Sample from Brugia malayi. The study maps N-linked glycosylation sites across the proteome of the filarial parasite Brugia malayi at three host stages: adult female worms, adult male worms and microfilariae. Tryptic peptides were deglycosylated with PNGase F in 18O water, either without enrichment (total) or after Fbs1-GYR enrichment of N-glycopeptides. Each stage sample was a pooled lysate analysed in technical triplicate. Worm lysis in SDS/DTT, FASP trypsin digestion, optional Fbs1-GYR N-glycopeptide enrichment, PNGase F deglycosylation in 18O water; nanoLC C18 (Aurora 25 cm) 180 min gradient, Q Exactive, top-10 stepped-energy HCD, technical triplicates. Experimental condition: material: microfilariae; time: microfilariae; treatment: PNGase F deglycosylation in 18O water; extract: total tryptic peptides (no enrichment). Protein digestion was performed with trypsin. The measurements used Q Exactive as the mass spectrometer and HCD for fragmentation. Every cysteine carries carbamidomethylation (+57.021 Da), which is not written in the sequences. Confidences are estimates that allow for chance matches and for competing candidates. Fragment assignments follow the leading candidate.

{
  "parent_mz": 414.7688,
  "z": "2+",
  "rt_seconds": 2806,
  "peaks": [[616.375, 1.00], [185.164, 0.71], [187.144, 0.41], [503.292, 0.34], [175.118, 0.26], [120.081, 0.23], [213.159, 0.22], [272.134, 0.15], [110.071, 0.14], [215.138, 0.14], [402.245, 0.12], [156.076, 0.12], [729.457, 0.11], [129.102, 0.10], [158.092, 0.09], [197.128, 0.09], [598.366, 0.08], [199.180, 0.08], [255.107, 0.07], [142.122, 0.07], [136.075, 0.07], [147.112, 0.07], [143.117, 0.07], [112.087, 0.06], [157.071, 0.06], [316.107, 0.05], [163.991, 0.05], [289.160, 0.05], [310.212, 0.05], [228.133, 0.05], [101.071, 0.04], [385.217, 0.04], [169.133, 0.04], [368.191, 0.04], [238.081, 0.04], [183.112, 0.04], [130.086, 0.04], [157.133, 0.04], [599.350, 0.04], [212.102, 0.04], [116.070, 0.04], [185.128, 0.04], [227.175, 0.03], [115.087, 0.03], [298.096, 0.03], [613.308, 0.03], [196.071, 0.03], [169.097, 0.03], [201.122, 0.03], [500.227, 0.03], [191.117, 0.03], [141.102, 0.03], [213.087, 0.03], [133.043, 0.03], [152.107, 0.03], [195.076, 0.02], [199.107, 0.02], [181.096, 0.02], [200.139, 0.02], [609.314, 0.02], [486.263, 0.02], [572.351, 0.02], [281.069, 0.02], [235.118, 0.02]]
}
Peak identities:
| m/z | ion |
|---|---|
| 175.118 | y(1)+ +R |
| 289.160 | y(2)+ +N |
| 402.245 | y(3)+ +L |
| 503.292 | y(4)+ +T |
| 616.375 | y(5)+ +L |
| 729.457 | y(6)+ +I |
| 213.159 | b(2)+ +VI |
| 158.092 | y(1)-NH3+ |
| 272.134 | y(2)-NH3+ |
| 385.217 | y(3)-NH3+ |
| 486.263 | y(4)-NH3+ |
| 598.366 | y(5)-H2O+ |
| 599.350 | y(5)-NH3+ |
| 185.164 | a(2)+ |
| 187.144 | internal-LT-CO |
| 197.128 | internal-LT-H2O |
| 199.180 | internal-IL-CO |
| 200.139 | internal-LN-CO |
| 215.138 | internal-LT |
| 227.175 | internal-IL |
| 228.133 | internal-LN |
| 112.087 | imm. R-NH3 |
ID: VILTLNR
Conf.: 99%
Modifications: none
Bond coverage: 6 of 6
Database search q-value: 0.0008
Protein: Bm4435 (Bm4435, A0A4E9EYK4)
Position in protein: 202-208
Organism: Brugia malayi
Cleavage: one end was not made by the enzyme